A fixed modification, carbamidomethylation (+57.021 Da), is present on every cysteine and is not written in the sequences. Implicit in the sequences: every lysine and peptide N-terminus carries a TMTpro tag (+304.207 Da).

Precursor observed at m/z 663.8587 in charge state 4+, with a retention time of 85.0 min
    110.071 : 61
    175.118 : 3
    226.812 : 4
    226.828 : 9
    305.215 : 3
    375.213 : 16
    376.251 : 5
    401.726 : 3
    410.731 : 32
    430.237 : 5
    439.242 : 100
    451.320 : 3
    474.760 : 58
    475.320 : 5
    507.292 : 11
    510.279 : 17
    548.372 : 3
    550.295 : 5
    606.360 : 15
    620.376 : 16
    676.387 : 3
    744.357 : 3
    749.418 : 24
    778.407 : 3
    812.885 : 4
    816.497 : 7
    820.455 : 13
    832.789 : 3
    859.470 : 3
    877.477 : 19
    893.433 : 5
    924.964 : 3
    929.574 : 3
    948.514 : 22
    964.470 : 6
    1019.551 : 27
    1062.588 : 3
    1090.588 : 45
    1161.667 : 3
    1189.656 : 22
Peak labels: 110.07 is H immonium, 175.12 is y1, 305.22 is cleaved tag, 475.32 is b2, 550.30 is y4, 606.36 is b3, 676.39 is b10++, 744.36 is y13++, 778.41 is y6, 812.89 is y14++, 816.50 is b5, 893.43 is y7, 929.57 is b6, 964.47 is y8
Proposed sequence: IGMPLLVHGEVTHADIDIFDR
Posterior probability: 0.75
Next best: LGMPLLVHGEVTHADIDIFDR [0.20]
Measured neutral mass: 2651.406 Da

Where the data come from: The proteins had been digested by trypsin. These spectra were measured on Orbitrap Fusion Lumos.